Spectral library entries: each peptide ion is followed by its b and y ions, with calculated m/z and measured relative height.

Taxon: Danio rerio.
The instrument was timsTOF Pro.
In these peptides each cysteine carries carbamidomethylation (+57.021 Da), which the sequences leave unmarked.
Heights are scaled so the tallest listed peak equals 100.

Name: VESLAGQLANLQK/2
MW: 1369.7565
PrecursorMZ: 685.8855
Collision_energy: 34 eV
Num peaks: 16
229.118 100 b2
316.150 64 b3
388.255 82 y3
500.271 20 b5
502.298 39 y4
557.293 16 b6
573.336 87 y5
685.352 71 b7
686.420 93 y6
798.436 16 b8
814.478 75 y7
869.473 34 b9
871.500 56 y8
942.537 72 y9
1055.621 21 y10
1142.653 15 y11

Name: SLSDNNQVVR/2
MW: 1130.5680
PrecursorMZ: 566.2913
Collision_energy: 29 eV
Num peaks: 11
201.123 55 b2
274.187 77 y2
373.256 31 y3
403.182 55 b4
501.314 27 y4
517.225 11 b5
615.357 41 y5
729.400 75 y6
844.427 12 y7
858.395 13 b8
931.459 100 y8

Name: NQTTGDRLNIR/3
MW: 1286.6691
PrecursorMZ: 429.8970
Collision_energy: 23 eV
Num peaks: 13
288.203 42 y2
336.219 100 y5^2
344.156 30 b3
387.180 52 b7^2
393.733 25 y6^2
402.246 8 y3
422.243 46 y7^2
472.767 54 y8^2
515.330 26 y4
523.291 88 y9^2
587.320 36 y10^2
671.431 12 y5
773.354 42 b7

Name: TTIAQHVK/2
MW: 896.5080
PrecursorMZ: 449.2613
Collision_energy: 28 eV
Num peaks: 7
246.181 72 y2
316.187 53 b3
383.240 55 y3
511.299 55 y4
582.336 47 y5
695.420 100 y6
796.468 25 y7

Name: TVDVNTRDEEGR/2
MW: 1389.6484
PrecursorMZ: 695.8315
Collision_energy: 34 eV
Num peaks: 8
316.150 23 b3
361.183 89 y3
490.226 74 y4
605.253 100 y5
786.410 92 b7
901.437 26 b8
1030.480 45 b9
1159.523 21 b10

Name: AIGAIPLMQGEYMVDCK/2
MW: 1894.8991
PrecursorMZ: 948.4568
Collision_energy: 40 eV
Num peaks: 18
242.150 37 b3
307.143 23 y2
313.187 84 b4
422.170 100 y3
426.271 77 b5
521.239 36 y4
523.324 50 b6
636.408 53 b7
652.279 44 y5
767.448 20 b8
815.343 24 y6
895.507 21 b9
1001.407 39 y8
1081.571 24 b11
1129.465 18 y9
1260.506 21 y10
1470.643 39 y12
1474.743 12 b14

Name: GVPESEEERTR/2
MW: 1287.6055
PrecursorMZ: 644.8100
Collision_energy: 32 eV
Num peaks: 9
432.268 82 y3
470.225 100 b5
561.310 26 y4
690.353 65 y5
819.396 74 y6
857.352 100 b8
906.428 26 y7
1114.501 100 b10
1132.523 32 y9

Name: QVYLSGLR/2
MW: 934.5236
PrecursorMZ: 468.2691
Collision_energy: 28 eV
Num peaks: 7
288.203 14 y2
345.224 16 y3
391.198 26 b3
432.257 100 y4
545.341 50 y5
708.404 48 y6
807.472 20 y7

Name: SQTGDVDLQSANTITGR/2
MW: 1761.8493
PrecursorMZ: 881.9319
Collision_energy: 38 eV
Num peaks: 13
232.140 75 y2
317.146 68 b3
333.188 14 y3
446.272 100 y4
489.194 55 b5
547.320 13 y5
588.262 48 b6
661.363 44 y6
819.432 49 y8
944.432 46 b9
947.490 13 y9
1102.501 27 b11
1175.601 15 y11

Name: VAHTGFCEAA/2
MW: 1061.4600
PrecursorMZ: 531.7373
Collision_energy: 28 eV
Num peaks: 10
290.135 31 y3
308.172 26 b3
409.219 37 b4
450.165 13 y4
466.241 47 b5
613.309 100 b6
773.340 22 b7
902.383 38 b8
963.399 24 y9
973.420 15 b9

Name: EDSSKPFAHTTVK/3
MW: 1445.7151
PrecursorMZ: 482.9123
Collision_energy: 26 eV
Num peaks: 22
245.077 41 b2
246.181 17 y2
274.122 45 b5^2
293.171 44 y5^2
328.690 17 y6^2
347.229 46 y3
402.224 18 y7^2
448.277 60 y4
450.751 100 y8^2
500.230 28 b9^2
514.798 28 y9^2
558.314 21 y10^2
585.336 9 y5
601.830 61 y11^2
644.289 29 b6
650.812 51 b12^2
656.373 26 y6
659.344 38 y12^2
803.441 14 y7
900.494 31 y8
999.453 20 b9
1028.589 19 y9